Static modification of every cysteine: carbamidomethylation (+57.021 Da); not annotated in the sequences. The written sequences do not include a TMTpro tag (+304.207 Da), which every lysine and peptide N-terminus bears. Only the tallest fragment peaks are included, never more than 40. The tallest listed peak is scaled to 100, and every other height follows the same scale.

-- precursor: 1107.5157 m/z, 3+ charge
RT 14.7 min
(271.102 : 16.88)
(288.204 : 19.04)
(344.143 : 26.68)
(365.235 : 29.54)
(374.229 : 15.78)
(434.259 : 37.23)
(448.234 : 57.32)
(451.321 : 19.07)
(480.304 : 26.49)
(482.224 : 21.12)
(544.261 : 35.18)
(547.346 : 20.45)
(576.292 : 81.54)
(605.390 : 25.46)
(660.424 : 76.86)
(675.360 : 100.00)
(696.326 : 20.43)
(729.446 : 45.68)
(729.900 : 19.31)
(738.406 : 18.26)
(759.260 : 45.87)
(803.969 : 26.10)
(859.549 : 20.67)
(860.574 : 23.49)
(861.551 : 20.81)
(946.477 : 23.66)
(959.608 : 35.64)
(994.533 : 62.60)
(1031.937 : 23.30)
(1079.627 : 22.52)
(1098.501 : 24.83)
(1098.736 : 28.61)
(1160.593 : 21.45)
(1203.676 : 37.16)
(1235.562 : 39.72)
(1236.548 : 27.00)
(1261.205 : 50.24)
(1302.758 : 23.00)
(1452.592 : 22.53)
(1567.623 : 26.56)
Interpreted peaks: y2 = 288.204 | y3 = 448.234 | y4 = 576.292 | y5 = 675.360 | y8 = 946.477 | y10 = 1235.562 | y12 = 1452.592 | y13 = 1567.623 | b1 = 434.259 | b2 = 547.346 | b3 = 660.424 | b6 = 959.608 | b8 = 1203.676 | b9 = 1302.758 | b4-H2O = 729.446 | internal-VED = 344.143
Peptide candidates: {"ELISLVEDVSSNYDGCCEGDVVQCIR": 0.99}
PTMs: only the fixed ones
Formula: C131[13C]7H223N35[15N]2O51S3
Precursor mass error: -2.4 ppm
Intensity explained: 51%
Cleavages seen: 14 of 25
From protein: Afamin (AFM, P43652)
Protein positions: 254-279
Order not fixed by the main ion series: S4-V6, E7-D8, S10-Y13, G15-C16, C17-E18, G19-V21, I25-R26

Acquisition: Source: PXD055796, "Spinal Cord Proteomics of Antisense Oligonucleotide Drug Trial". Sample organism: Homo sapiens. The sample: run type: fraction series; material: spinal cord tissue; extract: high-pH reversed-phase peptide fraction; fraction: 56. Proteolysis: trypsin. Tandem mass spectra were obtained on Orbitrap Astral by means of HCD fragmentation.